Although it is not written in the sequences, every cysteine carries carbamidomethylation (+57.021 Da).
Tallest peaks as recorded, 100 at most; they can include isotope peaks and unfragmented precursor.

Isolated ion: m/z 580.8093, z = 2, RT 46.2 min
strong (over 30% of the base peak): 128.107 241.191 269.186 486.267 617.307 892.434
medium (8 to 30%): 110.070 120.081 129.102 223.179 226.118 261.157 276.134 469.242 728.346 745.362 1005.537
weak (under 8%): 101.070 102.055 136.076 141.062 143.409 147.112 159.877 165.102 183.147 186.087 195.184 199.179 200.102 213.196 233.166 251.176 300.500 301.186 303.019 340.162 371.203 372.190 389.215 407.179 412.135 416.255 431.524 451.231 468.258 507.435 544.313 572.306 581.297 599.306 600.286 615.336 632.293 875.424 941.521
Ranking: {"(+42.01)-LIFQMPQNK": 0.99}
Molecular formula: C53H85N13O14S | Mass error: -1.7 ppm | Cleavages seen: 7 of 8 | Measured neutral mass: 1159.604 Da
Annotation: 128.107 (a(1)); 241.191 (a(2)); 486.267 (y(4)); 892.434 (y(7)); 617.307 (y(5)); 269.186 (b(2)); 120.081 (immonium F); 276.134 (internal FQ); 261.157 (y(2)); 226.118 (internal PQ); 745.362 (y(6)); 728.346 (y(6)-NH3); 469.242 (y(4)-NH3); 129.102 (y(1)-H2O); 340.162 (internal PQN); 147.112 (y(1)); 389.215 (y(3)); 468.258 (y(4)-H2O); 372.190 (y(3)-NH3); 416.255 (b(3)); 101.070 (immonium Q); 251.176 (b(2)-H2O); 600.286 (y(5)-NH3); 544.313 (b(4)); 371.203 (y(3)-H2O)

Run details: This one is from Homo sapiens. Digested with trypsin. Acquired with HCD fragmentation.